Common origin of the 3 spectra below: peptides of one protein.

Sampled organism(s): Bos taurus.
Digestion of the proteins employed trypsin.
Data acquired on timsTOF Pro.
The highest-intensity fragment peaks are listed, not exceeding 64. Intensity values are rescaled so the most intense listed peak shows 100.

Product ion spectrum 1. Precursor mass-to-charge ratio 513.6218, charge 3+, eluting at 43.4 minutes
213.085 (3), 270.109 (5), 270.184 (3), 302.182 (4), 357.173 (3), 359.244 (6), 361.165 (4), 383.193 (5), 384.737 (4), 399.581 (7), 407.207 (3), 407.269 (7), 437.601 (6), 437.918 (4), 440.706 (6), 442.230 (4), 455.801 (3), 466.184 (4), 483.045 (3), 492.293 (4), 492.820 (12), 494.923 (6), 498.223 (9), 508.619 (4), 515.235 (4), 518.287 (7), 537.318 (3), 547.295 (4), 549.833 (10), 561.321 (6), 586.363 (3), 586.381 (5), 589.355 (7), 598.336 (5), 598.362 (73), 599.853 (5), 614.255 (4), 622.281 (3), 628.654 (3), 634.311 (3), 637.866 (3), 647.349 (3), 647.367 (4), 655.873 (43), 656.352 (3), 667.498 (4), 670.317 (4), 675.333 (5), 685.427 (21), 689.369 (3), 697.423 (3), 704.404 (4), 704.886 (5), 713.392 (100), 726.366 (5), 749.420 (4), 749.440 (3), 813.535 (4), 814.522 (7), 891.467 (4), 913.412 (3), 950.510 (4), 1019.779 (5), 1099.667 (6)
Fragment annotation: 213.09 DP internal; 270.11 PDG internal; 359.24 y3; 383.19 PDGL internal; 407.27 y7++; 549.83 y10++; 586.36 y5; 589.36 y11-H2O++; 598.36 y11++; 647.35 b12++; 647.37 y12-NH3++; 655.87 y12++; 685.43 y6; 704.89 y13-NH3++; 713.39 y13++; 813.54 y7
Best match: IDDPDGLKVNIIAR, 99%

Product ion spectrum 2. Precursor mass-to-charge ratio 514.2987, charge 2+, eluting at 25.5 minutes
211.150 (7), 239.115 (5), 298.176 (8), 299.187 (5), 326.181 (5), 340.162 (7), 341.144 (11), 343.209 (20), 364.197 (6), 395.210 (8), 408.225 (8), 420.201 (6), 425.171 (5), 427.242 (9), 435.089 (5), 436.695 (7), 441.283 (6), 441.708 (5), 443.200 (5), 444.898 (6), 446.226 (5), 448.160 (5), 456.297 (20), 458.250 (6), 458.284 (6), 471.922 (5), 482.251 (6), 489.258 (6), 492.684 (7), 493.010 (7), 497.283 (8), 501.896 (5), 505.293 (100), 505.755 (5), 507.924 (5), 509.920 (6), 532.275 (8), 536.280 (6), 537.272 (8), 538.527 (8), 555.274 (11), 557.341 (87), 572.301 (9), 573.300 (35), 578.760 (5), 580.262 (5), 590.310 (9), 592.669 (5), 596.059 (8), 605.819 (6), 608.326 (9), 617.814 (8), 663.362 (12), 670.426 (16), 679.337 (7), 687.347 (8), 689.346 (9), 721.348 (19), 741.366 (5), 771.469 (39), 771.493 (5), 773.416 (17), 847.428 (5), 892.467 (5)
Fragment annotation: 239.12 b2-H2O; 326.18 y3-NH3; 340.16 b3-H2O; 341.14 b3-NH3; 343.21 y3; 456.30 y4; 505.29 parent-H2O++; 555.27 b5-NH3; 557.34 y5; 572.30 b5; 670.43 y6; 771.47 y7
Best match: QQTITIPAR, 99%

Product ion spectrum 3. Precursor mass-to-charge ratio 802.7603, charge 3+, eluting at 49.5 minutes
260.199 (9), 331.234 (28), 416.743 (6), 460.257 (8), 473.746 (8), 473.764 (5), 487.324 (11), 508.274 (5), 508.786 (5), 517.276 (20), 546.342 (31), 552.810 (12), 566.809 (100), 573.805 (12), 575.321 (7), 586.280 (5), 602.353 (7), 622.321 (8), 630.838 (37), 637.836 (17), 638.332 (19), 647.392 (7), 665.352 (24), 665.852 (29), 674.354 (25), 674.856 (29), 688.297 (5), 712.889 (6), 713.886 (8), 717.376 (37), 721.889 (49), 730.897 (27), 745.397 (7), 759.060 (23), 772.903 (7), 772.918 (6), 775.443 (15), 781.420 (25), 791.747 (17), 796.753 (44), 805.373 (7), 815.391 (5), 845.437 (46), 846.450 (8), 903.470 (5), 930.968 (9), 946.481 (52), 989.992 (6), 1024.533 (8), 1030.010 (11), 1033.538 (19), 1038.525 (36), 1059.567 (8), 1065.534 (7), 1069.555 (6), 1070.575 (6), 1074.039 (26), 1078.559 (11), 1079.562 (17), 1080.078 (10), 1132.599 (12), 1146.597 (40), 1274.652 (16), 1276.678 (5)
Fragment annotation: 260.20 y2; 331.23 y3; 416.74 b8++; 460.26 b9++; 473.75 y9++; 487.32 y5; 508.27 b10-H2O++; 517.28 b10++; 546.34 b5; 566.81 b11++; 573.81 y11++; 602.35 y6; 622.32 b12-NH3++; 630.84 b12++; 637.84 y12++; 638.33 y12++ isotope; 647.39 b6; 665.35 b13-H2O++; 665.85 b13-NH3++; 674.35 b13++; 674.86 b13++ isotope; 717.38 y7; 721.89 b14-H2O++; 730.90 b14++; 772.90 b15-NH3++; 775.44 b7; 781.42 b15++; 796.75 parent-H2O+++; 845.44 y8; 930.97 y18++; 946.48 y9; 1030.01 b20-NH3++; 1033.54 b10; 1038.53 b20++; 1059.57 y10; 1065.53 b21-NH3++; 1069.56 y21-H2O++; 1074.04 b21++; 1078.56 y21++; 1132.60 b11; 1146.60 y11; 1274.65 y12
Best match: HIPVVTQGSNVQSLTQDDGVAKL, 99%

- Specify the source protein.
  Complement C3 (C3, Q2UVX4).